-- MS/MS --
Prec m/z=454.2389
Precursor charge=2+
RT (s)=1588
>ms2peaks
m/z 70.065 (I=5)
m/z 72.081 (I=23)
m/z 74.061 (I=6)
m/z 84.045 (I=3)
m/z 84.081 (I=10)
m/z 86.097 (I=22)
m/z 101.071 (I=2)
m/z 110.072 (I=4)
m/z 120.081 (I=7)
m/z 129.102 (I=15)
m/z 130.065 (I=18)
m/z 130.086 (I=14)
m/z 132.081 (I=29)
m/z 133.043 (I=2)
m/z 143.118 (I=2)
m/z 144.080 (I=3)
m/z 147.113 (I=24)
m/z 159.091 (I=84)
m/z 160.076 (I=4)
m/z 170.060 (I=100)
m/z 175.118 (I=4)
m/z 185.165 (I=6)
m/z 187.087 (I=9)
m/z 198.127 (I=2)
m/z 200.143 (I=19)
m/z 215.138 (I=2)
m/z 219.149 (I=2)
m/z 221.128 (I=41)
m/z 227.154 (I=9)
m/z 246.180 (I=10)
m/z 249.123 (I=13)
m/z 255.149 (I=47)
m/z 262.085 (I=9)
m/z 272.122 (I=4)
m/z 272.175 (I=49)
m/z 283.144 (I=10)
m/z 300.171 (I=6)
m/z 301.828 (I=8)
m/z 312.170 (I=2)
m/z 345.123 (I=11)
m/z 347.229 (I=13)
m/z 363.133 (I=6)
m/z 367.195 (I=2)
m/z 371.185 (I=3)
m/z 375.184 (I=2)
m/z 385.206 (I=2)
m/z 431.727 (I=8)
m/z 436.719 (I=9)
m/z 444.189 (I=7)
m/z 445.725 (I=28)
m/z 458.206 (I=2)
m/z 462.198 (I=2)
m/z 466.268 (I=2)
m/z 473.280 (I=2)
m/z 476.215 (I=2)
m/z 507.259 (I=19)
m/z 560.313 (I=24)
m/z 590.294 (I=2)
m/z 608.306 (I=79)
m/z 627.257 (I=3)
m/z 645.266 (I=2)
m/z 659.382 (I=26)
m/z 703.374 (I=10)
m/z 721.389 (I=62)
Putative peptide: WLTC(+57.02)TVK
Probability: 99%
Elemental formula: C41H66N10O11S; Precursor error: -0.1 ppm; Intensity explained: 53%; Bond coverage: 6 of 6; Protein's organism: Sordaria macrospora; Measured neutral mass: 906.463 Da; Order not fixed by the main ion series: none
Matched peaks: y1 +K = 147.113 | y2 +V = 246.180 | y3 +T = 347.229 | y4 +C(+57.02) = 507.259 | y5 +T = 608.306 | y6 +L = 721.389 | b2 +WL = 300.171 | y1-18 = 129.102 | y1-17 = 130.086 | y5-18 = 590.294 | y6-18 = 703.374 | a2 = 272.175 | precursor-17^2 = 445.725 | LT internal = 215.138 | TC(+57.02) internal = 262.085 | TC(+57.02)T-18 internal = 345.123 | TC(+57.02)T internal = 363.133 | TC(+57.02)TV internal = 462.198 | LTC(+57.02)T internal = 476.215 | immonium V = 72.081 | immonium T = 74.061 | immonium K-17 = 84.081 | immonium L/I = 86.097 | immonium C(cam) = 133.043 | immonium W = 159.091

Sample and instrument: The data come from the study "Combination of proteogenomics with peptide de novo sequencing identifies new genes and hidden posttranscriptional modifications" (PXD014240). The sample was sourced from Sordaria macrospora. Sample details: strain: R19027 (wild type); genotype: wild type; genome: PRJNA391581; material: mycelium; time: 7 days; medium: BMM liquid medium; method: trypsin digestion, pH 8. The proteins had been digested by trypsin.